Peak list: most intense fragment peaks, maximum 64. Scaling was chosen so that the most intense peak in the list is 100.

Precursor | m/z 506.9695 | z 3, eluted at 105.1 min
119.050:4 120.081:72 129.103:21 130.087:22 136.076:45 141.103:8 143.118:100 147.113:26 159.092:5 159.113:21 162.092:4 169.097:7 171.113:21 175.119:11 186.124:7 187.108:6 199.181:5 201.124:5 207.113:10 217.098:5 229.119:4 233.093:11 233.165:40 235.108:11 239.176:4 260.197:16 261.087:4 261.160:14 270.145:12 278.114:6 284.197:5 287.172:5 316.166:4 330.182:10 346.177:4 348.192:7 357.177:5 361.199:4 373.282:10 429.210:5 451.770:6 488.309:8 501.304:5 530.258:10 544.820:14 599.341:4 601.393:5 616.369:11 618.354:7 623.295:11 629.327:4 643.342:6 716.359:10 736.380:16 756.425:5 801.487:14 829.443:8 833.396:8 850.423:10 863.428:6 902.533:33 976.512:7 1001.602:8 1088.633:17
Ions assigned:
| m/z | ion |
|---|---|
| 147.113 | y1 |
| 260.197 | y2 |
| 373.282 | y3 |
| 488.309 | y4 |
| 616.369 | y5 |
| 801.487 | y6 |
| 902.533 | y7 |
| 451.770 | y7++ |
| 1001.602 | y8 |
| 501.304 | y8++ |
| 1088.633 | y9 |
| 544.820 | y9++ |
| 618.354 | y10++ |
| 171.113 | b2 |
| 284.197 | b3 |
| 129.103 | y1-H2O |
| 130.087 | y1-NH3 |
| 599.341 | y5-NH3 |
| 143.118 | a2 |
| 159.113 | int. SV-CO |
| 169.097 | int. SV-H2O |
| 187.108 | int. SV |
| 201.124 | int. VT |
| 207.113 | int. FS-CO |
| 217.098 | int. FS-H2O |
| 229.119 | int. DL |
| 233.165 | int. LF-CO |
| 235.108 | int. FS |
| 261.160 | int. LF |
| 287.172 | int. TK(cam) |
| 330.182 | int. LFS-H2O |
| 348.192 | int. LFS |
| 357.177 | int. QDL |
| 429.210 | int. K(cam)QD |
| 530.258 | int. TK(cam)QD |
| 120.081 | imm F |
Plausible peptides: {"GLLFSVTK(cam)QDLLK": "probable, 90%"}
Mods: carbamidomethylation on K8
Calculated mass: 1517.8817 Da
Bonds covered: 11 of 12
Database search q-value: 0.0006
Protein match: SEC14-like 3 (S. cerevisiae) (Sec14l3, Q5SQ27)
Protein's organism: Mus musculus
Residues whose order the peaks leave open: G1-L2

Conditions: This sample is of Mus musculus origin. For digestion, trypsin was used. Spectra from Q Exactive HF, fragmentation method HCD.